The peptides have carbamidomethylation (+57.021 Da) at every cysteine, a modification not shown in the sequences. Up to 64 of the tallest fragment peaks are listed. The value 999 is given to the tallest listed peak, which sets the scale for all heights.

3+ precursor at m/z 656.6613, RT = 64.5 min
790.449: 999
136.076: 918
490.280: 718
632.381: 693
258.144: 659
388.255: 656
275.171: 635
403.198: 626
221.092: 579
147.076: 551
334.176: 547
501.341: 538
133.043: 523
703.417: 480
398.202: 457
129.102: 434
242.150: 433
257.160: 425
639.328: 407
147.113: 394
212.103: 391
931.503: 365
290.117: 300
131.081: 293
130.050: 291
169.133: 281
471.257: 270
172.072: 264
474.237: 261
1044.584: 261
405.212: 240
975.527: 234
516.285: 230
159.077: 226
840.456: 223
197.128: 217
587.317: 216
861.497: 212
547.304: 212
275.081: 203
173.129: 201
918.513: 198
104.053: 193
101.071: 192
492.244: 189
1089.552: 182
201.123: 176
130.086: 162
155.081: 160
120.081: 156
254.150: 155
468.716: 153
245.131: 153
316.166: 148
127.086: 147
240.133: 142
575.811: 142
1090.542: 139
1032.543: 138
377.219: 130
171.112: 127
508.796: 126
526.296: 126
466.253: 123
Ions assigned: 147.11: y1 +K, 275.17: y2 +Q, 388.26: y3 +I, 501.34: y4 +L, 632.38: y5 +M, 703.42: y6 +A, 790.45: y7 +S, 918.51: y9 +GA, 975.53: y10 +G, 1032.54: y11 +G, 221.09: b2 +YG, 334.18: b3 +L, 405.21: b4 +A, 492.24: b5 +S, 129.10: y1-H2O, 130.09: y1-NH3, 257.16: y2-H2O, 258.14: y2-NH3, 316.17: b3-H2O, 474.24: b5-H2O, 587.32: b6-H2O, 377.22: a4, 131.08: AS-CO internal, 159.08: AS internal, 171.11: GL internal, 172.07: NG internal, 173.13: SI-CO internal, 201.12: SI internal, 242.15: IQ internal, 245.13: ML internal, 275.08: CN internal, 290.12: SAM internal, 403.20: SAML internal, 101.07: Imm-Q, 104.05: Imm-M, 133.04: Imm-C(cam), 136.08: Imm-Y
Candidate sequences:
1. YGLASICNGGGGASAMLIQK | confident, 99%
PTMs: only the fixed ones
Chemical formula: C83H138N24O27S2
Precursor error: +0.8 ppm
Source protein: Acetyl-CoA acetyltransferase, mitochondrial (ACAT1, P24752)
Precursor neutral mass: 1966.962 Da

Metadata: Sample origin: Homo sapiens. The sample: material: liver tissue; method: LC-MS/MS, Q Exactive HF. Fragmentation by HCD.